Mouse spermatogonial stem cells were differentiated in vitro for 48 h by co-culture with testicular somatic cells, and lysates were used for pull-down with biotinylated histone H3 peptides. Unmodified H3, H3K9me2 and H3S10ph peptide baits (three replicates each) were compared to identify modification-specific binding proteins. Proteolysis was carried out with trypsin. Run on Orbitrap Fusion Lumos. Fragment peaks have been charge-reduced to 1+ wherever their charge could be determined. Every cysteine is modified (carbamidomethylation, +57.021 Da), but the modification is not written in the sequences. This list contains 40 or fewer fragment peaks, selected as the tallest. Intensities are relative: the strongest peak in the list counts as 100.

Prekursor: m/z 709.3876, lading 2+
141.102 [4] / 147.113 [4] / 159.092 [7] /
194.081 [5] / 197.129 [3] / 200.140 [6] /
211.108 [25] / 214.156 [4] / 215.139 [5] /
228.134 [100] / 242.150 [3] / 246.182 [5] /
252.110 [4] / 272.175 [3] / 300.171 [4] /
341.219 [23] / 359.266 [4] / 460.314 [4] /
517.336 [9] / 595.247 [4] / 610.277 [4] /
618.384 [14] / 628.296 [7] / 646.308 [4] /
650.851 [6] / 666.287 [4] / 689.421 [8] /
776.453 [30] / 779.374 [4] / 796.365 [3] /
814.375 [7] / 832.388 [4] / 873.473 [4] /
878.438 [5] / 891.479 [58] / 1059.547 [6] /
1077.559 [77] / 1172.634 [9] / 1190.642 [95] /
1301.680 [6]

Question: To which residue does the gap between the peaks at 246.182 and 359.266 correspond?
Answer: Peak-to-peak difference 113.084; matches leucine or isoleucine (L/I), residue mass 113.084.

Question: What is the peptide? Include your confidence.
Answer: VQLWDSATGTLVK [almost certain]

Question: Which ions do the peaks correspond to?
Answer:
| m/z | ion |
|---|---|
| 147.113 | y1 |
| 159.092 | imm. W |
| 197.129 | TL-18 internal |
| 200.140 | a2 |
| 211.108 | b2-17 |
| 214.156 | QL-28 internal |
| 215.139 | TL internal |
| 228.134 | b2 |
| 242.150 | QL internal |
| 246.182 | y2 |
| 272.175 | LW-28 internal |
| 300.171 | LW internal |
| 341.219 | b3 |
| 359.266 | y3 |
| 460.314 | y4 |
| 517.336 | y5 |
| 618.384 | y6 |
| 650.851 | y12-18^2+ |
| 689.421 | y7 |
| 776.453 | y8 |
| 873.473 | y9-18 |
| 891.479 | y9 |
| 1059.547 | y10-18 |
| 1077.559 | y10 |
| 1172.634 | y11-18 |
| 1190.642 | y11 |
| 1301.680 | y12-17 |

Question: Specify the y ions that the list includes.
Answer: y1, y2, y3, y4, y5, y6, y7, y8, y9, y10 and y11.

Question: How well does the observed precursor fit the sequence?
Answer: We calculate m/z 709.3879, so the error is -0.4 ppm.

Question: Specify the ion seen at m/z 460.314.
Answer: m/z 460.314 represents y4, namely the last 4 residues (TLVK), charge 1+.

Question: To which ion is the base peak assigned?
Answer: Peak m/z 228.134 -> b2: the first 2 residues (VQ), charge 1+.